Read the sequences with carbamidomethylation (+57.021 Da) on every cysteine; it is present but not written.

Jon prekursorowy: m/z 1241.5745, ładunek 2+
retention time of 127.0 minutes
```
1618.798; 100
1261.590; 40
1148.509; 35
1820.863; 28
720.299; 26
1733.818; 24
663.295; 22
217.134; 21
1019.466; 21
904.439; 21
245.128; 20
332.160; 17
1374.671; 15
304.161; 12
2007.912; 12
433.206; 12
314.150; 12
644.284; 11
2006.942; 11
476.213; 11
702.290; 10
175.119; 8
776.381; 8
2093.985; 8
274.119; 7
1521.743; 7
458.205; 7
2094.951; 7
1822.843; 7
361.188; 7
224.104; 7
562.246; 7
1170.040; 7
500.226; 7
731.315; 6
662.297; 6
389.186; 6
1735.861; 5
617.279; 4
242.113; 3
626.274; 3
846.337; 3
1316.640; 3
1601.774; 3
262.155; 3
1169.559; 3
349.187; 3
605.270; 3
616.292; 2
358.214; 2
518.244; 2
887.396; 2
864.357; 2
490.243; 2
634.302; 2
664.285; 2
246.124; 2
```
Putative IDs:
  GSPFSWSDPFLLEDQLTEEER (prob. 99%)
PTMs: none
Formula: C111H160N26O39
Calculated mass: 2481.1336 Da
Precursor mass error: +0.3 ppm
Explained intensity: 88%
Cleavages seen: 19 of 20
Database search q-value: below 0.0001
Protein match: glutaryl-CoA dehydrogenase (ETF) (Pden_4412, A1BAD2)
Organism: Paracoccus denitrificans
Annotation: 175.119 = y1, 217.134 = int. PF-CO, 224.104 = b3-H2O, 242.113 = b3, 245.128 = int. PF, 246.124 = int. SW-CO, 274.119 = int. SW, 304.161 = y2, 314.150 = int. SPF-H2O, 332.160 = int. SPF, 358.214 = int. PFL, 361.188 = a4, 389.186 = b4, 433.206 = y3, 458.205 = b5-H2O, 476.213 = b5, 518.244 = int. PFSW, 562.246 = y4, 605.270 = int. PFSWS, 634.302 = a6, 644.284 = b6-H2O, 662.297 = b6, 663.295 = y5, 720.299 = int. PFSWSD, 731.315 = b7-H2O, 776.381 = y6, 846.337 = b8-H2O, 864.357 = b8, 904.439 = y7, 1019.466 = y8, 1148.509 = y9, 1169.559 = y19(2+), 1261.590 = y10, 1316.640 = b12-H2O, 1374.671 = y11, 1521.743 = y12, 1601.774 = y13-NH3, 1618.798 = y13, 1733.818 = y14, 1820.863 = y15, 2006.942 = y16, 2093.985 = y17

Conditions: The material is from Paracoccus denitrificans PD1222. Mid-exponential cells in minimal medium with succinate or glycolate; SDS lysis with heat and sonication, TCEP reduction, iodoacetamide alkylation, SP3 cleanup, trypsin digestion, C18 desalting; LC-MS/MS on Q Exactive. Recorded for this sample: strain: PD1222; material: cells; time: mid-exponential phase; extract: SDS lysate, tryptic peptides (SP3). Proteins were subjected to digestion with trypsin. The data come from Q Exactive.